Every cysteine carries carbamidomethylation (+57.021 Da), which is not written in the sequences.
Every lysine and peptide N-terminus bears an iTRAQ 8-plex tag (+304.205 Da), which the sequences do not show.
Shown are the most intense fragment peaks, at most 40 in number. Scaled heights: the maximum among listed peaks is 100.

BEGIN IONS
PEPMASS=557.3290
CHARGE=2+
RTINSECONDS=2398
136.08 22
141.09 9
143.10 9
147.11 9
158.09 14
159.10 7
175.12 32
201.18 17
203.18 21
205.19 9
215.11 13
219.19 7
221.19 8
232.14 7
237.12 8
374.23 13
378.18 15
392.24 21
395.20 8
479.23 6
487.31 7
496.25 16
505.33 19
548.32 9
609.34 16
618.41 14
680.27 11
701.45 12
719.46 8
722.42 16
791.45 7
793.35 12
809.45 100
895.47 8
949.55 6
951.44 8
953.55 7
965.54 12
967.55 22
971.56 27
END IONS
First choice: SLLTYGR
Confidence: 99%
Modifications: only the fixed ones
Elemental formula: C43[13C]7H84N13[15N]O14
Calculated monoisotopic mass: 1112.6497 Da
Share of listed intensity explained: 40%
Cleavages seen: 6 of 6
Protein match: Cytochrome b-c1 complex subunit 1, mitochondrial (UQCRC1, A0A4X1T0P2)
Order taken from the database: none
Fragment ions: 175.12 y1 | 136.08 immonium Y | 505.33 b2 | 722.42 y6 | 496.25 y4 | 609.34 y5 | 378.18 y3-17 | 158.09 y1-17 | 618.41 b3 | 215.11 y2-17 | 701.45 b4-18 | 548.32 prec-18^2 | 395.20 y3 | 719.46 b4 | 232.14 y2 | 487.31 b2-18 | 479.23 y4-17

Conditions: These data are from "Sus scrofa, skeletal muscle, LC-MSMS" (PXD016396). Taxonomy: Sus scrofa domesticus. Experimental condition: run type: fraction series; strain: Duroc x Landrace x Large White crossbred; material: longissimus dorsi skeletal muscle; multiplexed diets: control (1.31% lysine), lysine deficiency (0.83% lysine), lysine rescue, pooled reference; fraction: 10. Enzymatic digestion was performed using trypsin. Peptides were fragmented with HCD and the spectra were recorded on Orbitrap Fusion.